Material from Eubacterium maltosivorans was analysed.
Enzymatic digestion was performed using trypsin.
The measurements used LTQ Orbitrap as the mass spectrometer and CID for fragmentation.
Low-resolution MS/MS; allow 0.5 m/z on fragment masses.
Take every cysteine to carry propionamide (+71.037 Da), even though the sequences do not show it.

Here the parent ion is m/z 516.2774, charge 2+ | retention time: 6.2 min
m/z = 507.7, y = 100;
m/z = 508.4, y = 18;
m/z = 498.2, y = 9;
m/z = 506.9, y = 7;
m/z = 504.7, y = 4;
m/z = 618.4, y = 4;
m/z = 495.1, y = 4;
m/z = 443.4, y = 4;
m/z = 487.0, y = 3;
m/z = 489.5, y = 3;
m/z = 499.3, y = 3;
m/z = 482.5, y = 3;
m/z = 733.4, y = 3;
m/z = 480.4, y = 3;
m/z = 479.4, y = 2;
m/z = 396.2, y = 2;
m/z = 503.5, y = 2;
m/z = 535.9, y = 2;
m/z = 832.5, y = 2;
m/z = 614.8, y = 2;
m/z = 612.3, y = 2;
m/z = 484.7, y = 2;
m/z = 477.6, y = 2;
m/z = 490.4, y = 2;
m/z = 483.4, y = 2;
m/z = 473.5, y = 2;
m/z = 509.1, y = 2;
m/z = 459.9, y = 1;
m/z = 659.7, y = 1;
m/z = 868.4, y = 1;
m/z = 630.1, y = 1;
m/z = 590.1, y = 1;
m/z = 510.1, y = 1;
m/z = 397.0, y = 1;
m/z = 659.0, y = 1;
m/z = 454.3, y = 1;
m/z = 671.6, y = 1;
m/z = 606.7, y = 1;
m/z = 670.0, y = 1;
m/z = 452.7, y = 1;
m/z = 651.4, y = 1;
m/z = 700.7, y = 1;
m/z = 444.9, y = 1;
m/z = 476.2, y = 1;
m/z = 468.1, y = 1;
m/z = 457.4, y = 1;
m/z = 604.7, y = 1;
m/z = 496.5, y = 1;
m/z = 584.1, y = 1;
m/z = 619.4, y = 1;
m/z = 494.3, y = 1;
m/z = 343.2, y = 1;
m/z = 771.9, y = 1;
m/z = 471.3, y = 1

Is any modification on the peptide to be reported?
No.

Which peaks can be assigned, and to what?
b4-H2O = 396.2; y4 = 503.5; p-H2O 2+ = 507.7; y5 = 618.4; y5 M+1 = 619.4; y6 = 733.4

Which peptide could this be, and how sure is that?
QAVDDTVRK [99%]

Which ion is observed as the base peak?
m/z 507.7 corresponds to p-H2O 2+, i.e. the whole peptide after loss of water.

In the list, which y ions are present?
y4, y5 and y6.

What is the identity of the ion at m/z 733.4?
m/z 733.4: y6, the last 6 residues (DDTVRK), charge 1+.

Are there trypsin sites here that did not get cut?
Cleavage did not occur after R8; the total is 1.